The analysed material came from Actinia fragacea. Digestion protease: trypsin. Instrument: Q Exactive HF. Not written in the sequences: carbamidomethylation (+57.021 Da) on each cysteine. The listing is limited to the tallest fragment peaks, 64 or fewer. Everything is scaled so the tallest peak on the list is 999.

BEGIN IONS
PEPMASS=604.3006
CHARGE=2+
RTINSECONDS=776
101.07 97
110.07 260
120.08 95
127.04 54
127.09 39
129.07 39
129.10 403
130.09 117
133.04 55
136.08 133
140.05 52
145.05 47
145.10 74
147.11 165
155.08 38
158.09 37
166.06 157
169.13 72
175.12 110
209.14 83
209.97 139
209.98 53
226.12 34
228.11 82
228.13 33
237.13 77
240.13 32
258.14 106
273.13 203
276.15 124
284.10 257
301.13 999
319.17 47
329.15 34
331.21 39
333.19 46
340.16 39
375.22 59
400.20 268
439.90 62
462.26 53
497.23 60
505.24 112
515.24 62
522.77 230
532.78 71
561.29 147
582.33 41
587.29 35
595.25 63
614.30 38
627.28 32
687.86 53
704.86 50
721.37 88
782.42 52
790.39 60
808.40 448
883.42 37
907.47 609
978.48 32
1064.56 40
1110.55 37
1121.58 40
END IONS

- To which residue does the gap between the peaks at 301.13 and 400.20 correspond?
  The gap amounts to 99.07; the matching residue is valine (V) at residue mass 99.07.

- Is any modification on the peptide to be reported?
  None.

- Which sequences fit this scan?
  YHVSGTTSVEK (confidence 99%)

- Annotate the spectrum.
  imm H (110.07) | y1-H2O (129.10) | y1-NH3 (130.09) | imm Y (136.08) | y1 (147.11) | internal HV-CO (209.14) | internal HV (237.13) | y2-H2O (258.14) | a2 (273.13) | y2 (276.15) | b2 (301.13) | y3 (375.22) | b3 (400.20) | y4 (462.26) | y10++ (522.77) | b6-H2O (627.28) | y7 (721.37) | y8-H2O (790.39) | y8 (808.40) | y9 (907.47)

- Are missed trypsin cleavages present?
  None.

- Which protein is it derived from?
  receptor protein-tyrosine kinase (LOC116287949, A0A6P8H4Q2, Actinia tenebrosa), residues 366 to 376 (not unique: other genes encoding it, 1).